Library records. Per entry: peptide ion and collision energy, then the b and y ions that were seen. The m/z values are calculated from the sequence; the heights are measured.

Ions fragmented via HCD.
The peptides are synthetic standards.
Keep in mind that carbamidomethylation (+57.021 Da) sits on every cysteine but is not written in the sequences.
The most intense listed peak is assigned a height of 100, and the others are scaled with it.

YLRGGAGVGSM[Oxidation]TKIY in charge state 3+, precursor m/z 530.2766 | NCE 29
182.081/51 "y1+";
277.155/2 "b2+";
295.165/6 "y2+";
336.175/8 "y5++";
338.182/5 "b7++";
379.691/11 "y6++";
387.716/3 "b8++";
408.202/6 "y7++";
416.227/6 "b9++";
423.260/6 "y3+";
433.256/6 "b3+";
459.743/2 "b10++";
490.277/8 "b4+";
547.299/3 "b5+";
583.785/3 "b12++";
618.336/15 "b6+";
647.832/10 "b13++";
671.343/23 "y5+";
675.357/100 "b7+";
704.374/29 "b14++";
713.380/4 "y14++";
758.375/12 "y6+";
774.426/39 "b8+";
815.397/34 "y7+";
831.447/17 "b9+";
918.479/6 "b10+";
1065.515/4 "b11+";
1166.562/6 "b12+"

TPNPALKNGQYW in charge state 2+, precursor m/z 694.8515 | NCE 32
199.108/83 "b2+";
205.097/52 "y1+";
313.151/21 "b3+";
368.160/63 "y2+";
410.203/4 "b4+";
481.241/22 "b5+";
511.275/6 "b10++";
538.780/25 "y9++";
592.807/5 "b11++";
594.325/28 "b6+";
595.801/4 "y10++";
644.328/11 "y11++";
667.283/4 "y5+";
722.420/6 "b7+";
795.378/32 "y6+";
836.462/5 "b8+";
893.484/6 "b9+";
908.462/27 "y7+";
979.500/18 "y8+";
1021.543/26 "b10+";
1076.552/100 "y9+";
1184.606/4 "b11+";
1190.595/18 "y10+"

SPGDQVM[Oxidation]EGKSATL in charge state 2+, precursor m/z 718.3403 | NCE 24
233.150/75 "y2+";
357.140/50 "b4+";
485.199/25 "b5+";
576.335/50 "y6+";
584.267/50 "b6+";
602.269/75 "b12++";
652.793/100 "b13++";
674.824/50 "y13++";
705.378/25 "y7+";
852.413/50 "y8+";
1203.531/25 "b12+"

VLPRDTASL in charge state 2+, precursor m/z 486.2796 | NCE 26
132.102/10 "y1+";
213.160/20 "b2+";
219.134/15 "y2+";
380.203/19 "y7++";
436.745/2 "y8++";
682.388/2 "b6+";
753.425/17 "b7+";
759.400/100 "y7+";
840.457/13 "b8+";
872.484/3 "y8+"

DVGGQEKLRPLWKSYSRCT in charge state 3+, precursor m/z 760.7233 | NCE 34
120.066/4 "y1+";
215.103/38 "b2+";
272.124/13 "b3+";
280.096/6 "y2+";
329.146/7 "b4+";
436.197/4 "y3+";
451.213/7 "y7++";
457.204/4 "b5+";
492.267/5 "b9++";
523.229/8 "y4+";
544.253/2 "y8++";
586.247/2 "b6+";
649.322/5 "y10++";
686.293/13 "y5+";
690.375/9 "b12++";
727.372/28 "y11++";
754.423/5 "b13++";
773.325/48 "y6+";
783.914/26 "y12++";
797.939/5 "b14++";
827.426/2 "b8+";
847.962/34 "y13++";
901.420/16 "y7+";
912.483/41 "y14++";
976.512/12 "y15++";
983.527/16 "b9+";
1005.023/15 "y16++";
1033.534/100 "y17++";
1087.499/7 "y8+";
1297.636/8 "y10+"

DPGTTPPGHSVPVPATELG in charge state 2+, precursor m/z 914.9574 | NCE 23
189.123/4 "y2+";
213.087/2 "b2+";
270.108/3 "b3+";
318.166/2 "y3+";
371.156/10 "b4+";
419.214/6 "y4+";
472.204/28 "b5+";
523.749/1 "b11++";
587.304/95 "y6+";
621.809/6 "b13++";
670.336/4 "b14++";
679.359/2 "y14++";
686.372/1 "y7+";
705.854/12 "b15++";
723.331/1 "b8+";
756.378/9 "b16++";
783.425/28 "y8+";
820.899/60 "b17++";
857.444/2 "y18++";
860.390/3 "b9+";
877.441/36 "b18++";
947.422/3 "b10+";
1046.490/37 "b11+";
1242.611/100 "b13+";
1260.658/4 "y13+";
1357.711/39 "y14+";
1410.701/7 "b15+";
1458.759/7 "y15+";
1511.749/4 "b16+";
1640.792/2 "b17+"

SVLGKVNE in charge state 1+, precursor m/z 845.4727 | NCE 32
187.108/34 "b2+";
262.103/6 "y2+";
300.192/27 "b3+";
357.213/22 "b4+";
361.172/3 "y3+";
485.308/30 "b5+";
489.267/21 "y4+";
546.288/33 "y5+";
584.377/100 "b6+";
659.372/27 "y6+";
698.420/18 "b7+"

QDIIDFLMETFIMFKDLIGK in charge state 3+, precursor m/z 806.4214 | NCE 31
147.113/25 "y1+";
204.134/82 "y2+";
244.093/100 "b2+";
317.218/25 "y3+";
357.177/90 "b3+";
430.302/21 "y4+";
470.261/4 "b4+";
476.270/14 "y8++";
532.812/13 "y9++";
545.329/27 "y5+";
606.346/5 "y10++";
656.870/16 "y11++";
673.424/25 "y6+";
721.392/29 "y12++";
732.356/7 "b6+";
786.912/45 "y13++";
820.493/50 "y7+";
843.454/46 "y14++";
845.440/15 "b7+";
916.988/44 "y15++";
951.533/93 "y8+";
974.502/75 "y16++";
1031.044/39 "y17++";
1064.617/54 "y9+";
1211.686/33 "y10+";
1312.733/39 "y11+";
1441.776/24 "y12+";
1572.816/8 "y13+"

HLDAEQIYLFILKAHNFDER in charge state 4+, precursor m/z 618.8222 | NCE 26
175.119/2 "y1+";
251.150/5 "b2+";
283.632/5 "y4++";
304.162/25 "y2+";
347.661/16 "b6++";
366.177/1 "b3+";
404.203/17 "b7++";
409.183/2 "y6++";
437.214/8 "b4+";
444.702/2 "y7++";
463.914/10 "y11+++";
485.735/17 "b8++";
501.609/10 "y12+++";
508.749/10 "y8++";
542.277/5 "b9++";
555.963/14 "y13+++";
565.291/23 "y9++";
566.257/25 "y4+";
593.658/3 "y14+++";
598.330/2 "b15+++";
615.811/2 "b10++";
621.833/32 "y10++";
636.344/1 "y15+++";
680.300/6 "y5+";
694.315/68 "b6+";
695.367/100 "y11++";
723.709/5 "b18+++";
741.380/5 "y18+++";
751.909/77 "y12++";
807.400/55 "b7+";
817.359/6 "y6+";
833.441/71 "y13++";
888.396/10 "y7+";
889.983/15 "y14++";
954.012/2 "y15++";
970.463/22 "b8+";
1016.491/4 "y8+";
1083.547/6 "b9+";
1129.575/3 "y9+";
1230.615/2 "b10+"

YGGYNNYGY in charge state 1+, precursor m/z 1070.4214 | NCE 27
182.081/5 "y1+";
221.092/20 "b2+";
239.103/5 "y2+";
278.114/98 "b3+";
402.166/24 "y3+";
441.177/29 "b4+";
516.209/10 "y4+";
555.220/100 "b5+";
630.252/17 "y5+";
669.263/93 "b6+";
793.315/5 "y6+";
832.326/100 "b7+";
850.337/5 "y7+";
889.348/24 "b8+";
907.358/10 "y8+"

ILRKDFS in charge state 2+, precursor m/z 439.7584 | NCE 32
106.050/18 "y1+";
227.175/8 "b2+";
253.118/16 "y2+";
313.703/46 "b5++";
383.216/18 "y6++";
383.277/11 "b3+";
387.237/43 "b6++";
496.240/5 "y4+";
511.371/19 "b4+";
626.398/100 "b5+";
652.341/40 "y5+";
765.425/89 "y6+";
773.467/10 "b6+"

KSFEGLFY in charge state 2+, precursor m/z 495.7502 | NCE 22
182.081/85 "y1+";
329.150/54 "y2+";
331.679/1 "b6++";
363.203/2 "b3+";
405.213/2 "b7++";
492.245/6 "b4+";
499.255/1 "y4+";
549.267/3 "b5+";
662.351/79 "b6+";
809.419/100 "b7+"